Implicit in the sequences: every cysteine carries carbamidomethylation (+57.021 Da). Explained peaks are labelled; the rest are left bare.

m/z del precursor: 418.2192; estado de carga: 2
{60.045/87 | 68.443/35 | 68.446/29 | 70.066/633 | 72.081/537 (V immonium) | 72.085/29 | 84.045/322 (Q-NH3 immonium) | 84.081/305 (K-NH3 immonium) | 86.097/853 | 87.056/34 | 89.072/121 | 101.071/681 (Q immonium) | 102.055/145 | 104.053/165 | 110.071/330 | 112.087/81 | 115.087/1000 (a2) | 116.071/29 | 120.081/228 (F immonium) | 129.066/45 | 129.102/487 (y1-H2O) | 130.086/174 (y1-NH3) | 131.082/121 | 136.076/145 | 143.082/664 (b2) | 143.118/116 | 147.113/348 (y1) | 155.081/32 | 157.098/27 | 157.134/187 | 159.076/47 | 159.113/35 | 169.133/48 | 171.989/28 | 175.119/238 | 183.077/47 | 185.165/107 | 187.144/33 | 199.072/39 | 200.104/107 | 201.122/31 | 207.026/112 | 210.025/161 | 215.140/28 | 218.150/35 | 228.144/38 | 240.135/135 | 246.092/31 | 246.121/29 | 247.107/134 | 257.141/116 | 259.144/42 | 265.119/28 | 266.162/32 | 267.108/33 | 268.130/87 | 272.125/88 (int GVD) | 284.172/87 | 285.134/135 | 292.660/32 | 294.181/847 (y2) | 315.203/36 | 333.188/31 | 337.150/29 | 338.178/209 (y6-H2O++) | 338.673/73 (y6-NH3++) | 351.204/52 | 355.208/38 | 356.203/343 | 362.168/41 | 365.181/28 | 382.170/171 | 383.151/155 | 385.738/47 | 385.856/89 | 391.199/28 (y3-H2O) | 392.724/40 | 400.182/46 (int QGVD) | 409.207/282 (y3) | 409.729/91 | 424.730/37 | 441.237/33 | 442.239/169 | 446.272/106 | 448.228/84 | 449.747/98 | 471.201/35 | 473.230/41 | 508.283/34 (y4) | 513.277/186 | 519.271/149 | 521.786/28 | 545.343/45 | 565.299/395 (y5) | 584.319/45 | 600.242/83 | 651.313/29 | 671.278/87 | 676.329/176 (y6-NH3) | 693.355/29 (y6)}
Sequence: AAQGVDFK
Conf.: secure
Competing matches: none in contention
Molecular formula: C37H58N10O12 | Monoisotopic mass: 834.4236 Da | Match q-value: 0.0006

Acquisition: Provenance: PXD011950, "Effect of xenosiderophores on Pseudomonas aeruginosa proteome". The sample originates from Pseudomonas aeruginosa PAO1. The sample: strain: PAO1; material: cell lysate; medium: iron-starvation medium. Digested with trypsin. Measurements were performed with Q Exactive as the instrument.